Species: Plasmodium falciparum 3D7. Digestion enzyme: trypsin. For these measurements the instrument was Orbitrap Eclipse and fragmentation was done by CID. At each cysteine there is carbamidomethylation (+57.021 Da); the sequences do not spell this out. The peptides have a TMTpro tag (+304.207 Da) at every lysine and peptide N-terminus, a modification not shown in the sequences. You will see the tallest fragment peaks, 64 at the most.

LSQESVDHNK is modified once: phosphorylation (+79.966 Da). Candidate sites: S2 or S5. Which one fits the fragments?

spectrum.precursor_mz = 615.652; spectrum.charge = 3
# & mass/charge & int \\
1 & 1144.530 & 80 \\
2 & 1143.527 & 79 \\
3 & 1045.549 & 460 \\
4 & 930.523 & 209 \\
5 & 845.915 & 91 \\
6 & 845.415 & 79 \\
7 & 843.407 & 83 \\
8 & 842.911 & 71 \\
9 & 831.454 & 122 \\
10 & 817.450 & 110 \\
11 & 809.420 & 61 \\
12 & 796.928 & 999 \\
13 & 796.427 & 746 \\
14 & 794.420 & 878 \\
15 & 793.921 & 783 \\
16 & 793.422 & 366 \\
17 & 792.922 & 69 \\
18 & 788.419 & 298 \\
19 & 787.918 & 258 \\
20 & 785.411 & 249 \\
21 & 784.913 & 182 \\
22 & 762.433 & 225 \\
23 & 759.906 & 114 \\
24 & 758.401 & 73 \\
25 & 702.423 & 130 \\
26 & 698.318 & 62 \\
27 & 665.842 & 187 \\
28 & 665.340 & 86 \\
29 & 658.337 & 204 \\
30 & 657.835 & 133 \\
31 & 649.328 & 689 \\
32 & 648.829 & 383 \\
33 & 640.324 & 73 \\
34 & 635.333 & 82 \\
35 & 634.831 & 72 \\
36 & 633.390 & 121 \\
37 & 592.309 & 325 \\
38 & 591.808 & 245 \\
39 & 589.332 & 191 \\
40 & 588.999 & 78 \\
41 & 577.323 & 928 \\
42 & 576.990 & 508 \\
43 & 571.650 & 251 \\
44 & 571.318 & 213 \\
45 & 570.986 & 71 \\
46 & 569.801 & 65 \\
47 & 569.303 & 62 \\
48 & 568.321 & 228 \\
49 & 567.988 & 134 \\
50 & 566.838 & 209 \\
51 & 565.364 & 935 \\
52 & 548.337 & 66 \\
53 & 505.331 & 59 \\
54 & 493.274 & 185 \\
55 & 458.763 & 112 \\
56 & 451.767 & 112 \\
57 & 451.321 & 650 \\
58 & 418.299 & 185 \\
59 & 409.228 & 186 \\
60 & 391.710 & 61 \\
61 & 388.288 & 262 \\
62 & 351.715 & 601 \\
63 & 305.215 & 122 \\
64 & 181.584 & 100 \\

Evidence: b2 at 505.331, b3 at 633.390 and b4 at 762.433. Fits S5. Does not fit S2. Site assignment: S5 (LSQES(+79.97)VDHNK).

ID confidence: almost certain, 99%
Fragment ions:
tag ion	305.215
y3²⁺	351.715
y4²⁺	409.228
b1	418.299
y1	451.321
y5²⁺	458.763
y6-H3PO4²⁺	493.274
b2	505.331
y2-NH3	548.337
y2	565.364
b8-H3PO4²⁺	591.808
b8-H3PO4²⁺ iso1	592.309
b3	633.390
b9-H3PO4²⁺	648.829
y9-H3PO4²⁺	665.340
y3	702.423
b4	762.433
y4	817.450
b5-H3PO4	831.454
b6-H3PO4	930.523
b7-H3PO4	1045.549
b7	1143.527
b7 iso1	1144.530